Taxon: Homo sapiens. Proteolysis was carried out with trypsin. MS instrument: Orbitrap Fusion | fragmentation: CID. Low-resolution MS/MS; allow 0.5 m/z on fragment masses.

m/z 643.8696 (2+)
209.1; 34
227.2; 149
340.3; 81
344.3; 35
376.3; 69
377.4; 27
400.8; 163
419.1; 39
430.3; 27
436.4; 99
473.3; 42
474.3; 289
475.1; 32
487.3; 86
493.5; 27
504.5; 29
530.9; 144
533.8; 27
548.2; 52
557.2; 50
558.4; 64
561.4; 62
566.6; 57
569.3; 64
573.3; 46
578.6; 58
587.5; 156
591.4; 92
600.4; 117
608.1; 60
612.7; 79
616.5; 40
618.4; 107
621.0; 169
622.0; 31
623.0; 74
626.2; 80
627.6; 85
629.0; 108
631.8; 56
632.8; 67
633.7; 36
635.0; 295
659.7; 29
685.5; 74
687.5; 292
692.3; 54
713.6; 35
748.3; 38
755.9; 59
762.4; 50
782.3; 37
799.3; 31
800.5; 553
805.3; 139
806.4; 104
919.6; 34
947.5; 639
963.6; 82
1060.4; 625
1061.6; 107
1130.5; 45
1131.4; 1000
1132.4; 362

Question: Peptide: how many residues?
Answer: It has 9 residues.

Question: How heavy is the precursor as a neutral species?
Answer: 1285.725 Da, from (m/z − 1.00728) × 2.

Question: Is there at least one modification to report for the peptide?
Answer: Yes, namely a TMT 6/10/11-plex tag on the N-terminus.

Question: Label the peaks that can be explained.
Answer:
y2 +AH: 227.2
y3 +L: 340.3
y4 +F: 487.3
y5 +L: 600.4
b2 +[TMT6plex]-SL: 430.3
b3 +Q: 558.4
b4 +E: 687.5
b5 +L: 800.5
b6 +F: 947.5
y2-H2O: 209.1
a6: 919.6
p-H2O(2+): 635.0

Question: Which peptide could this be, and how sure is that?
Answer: [TMT6plex]-SLQELFLAH 0.99

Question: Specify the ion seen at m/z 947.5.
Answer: The peak at m/z 947.5 is b6: the first 6 residues (SLQELF), charge 1+.

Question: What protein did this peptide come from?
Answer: Poly [ADP-ribose] polymerase 1 (PARP1, P09874), residues 468 to 476.

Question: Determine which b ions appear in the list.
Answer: b2, b3, b4, b5 and b6.